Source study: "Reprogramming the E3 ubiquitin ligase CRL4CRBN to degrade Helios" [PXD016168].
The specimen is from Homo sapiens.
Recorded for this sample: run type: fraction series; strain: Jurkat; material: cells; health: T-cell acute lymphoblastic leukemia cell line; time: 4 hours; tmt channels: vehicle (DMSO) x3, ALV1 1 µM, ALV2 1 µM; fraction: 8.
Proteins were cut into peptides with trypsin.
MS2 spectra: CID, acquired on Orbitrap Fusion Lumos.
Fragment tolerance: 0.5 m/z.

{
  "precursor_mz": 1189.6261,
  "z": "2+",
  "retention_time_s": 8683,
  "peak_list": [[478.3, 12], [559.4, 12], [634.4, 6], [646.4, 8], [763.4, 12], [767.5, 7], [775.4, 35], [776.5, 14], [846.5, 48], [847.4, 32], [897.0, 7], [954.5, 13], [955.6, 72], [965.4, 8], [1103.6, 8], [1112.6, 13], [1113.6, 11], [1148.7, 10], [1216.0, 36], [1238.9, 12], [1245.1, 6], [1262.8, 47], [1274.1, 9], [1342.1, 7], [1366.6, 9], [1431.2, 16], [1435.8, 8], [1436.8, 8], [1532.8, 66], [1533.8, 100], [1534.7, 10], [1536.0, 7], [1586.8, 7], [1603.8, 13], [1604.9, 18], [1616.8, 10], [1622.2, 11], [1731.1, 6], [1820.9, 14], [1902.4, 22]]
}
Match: (+229.16)-ETVSEAPPLLFSDEEEK(+229.16)
Confidence: very high, 99%
Other possibilities: n/a
Modifications: a TMT 6/10/11-plex tag on the N-terminus and a TMT 6/10/11-plex tag on K17 | Precursor mass error: +2.9 ppm | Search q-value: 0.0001 | Neutral mass: 2377.238 Da | Order taken from the database: E1-V3, P8-L10, S12-D13, E15-K17
Peak assignments:
559.4 b3
634.4 y3
646.4 b4
763.4 y4
775.4 b5
776.5 b5 isotope
846.5 b6
847.4 b6 isotope
965.4 y6
1112.6 y7
1113.6 y7 isotope
1435.8 y10
1436.8 y10 isotope
1532.8 y11
1586.8 y12-NH3
1603.8 y12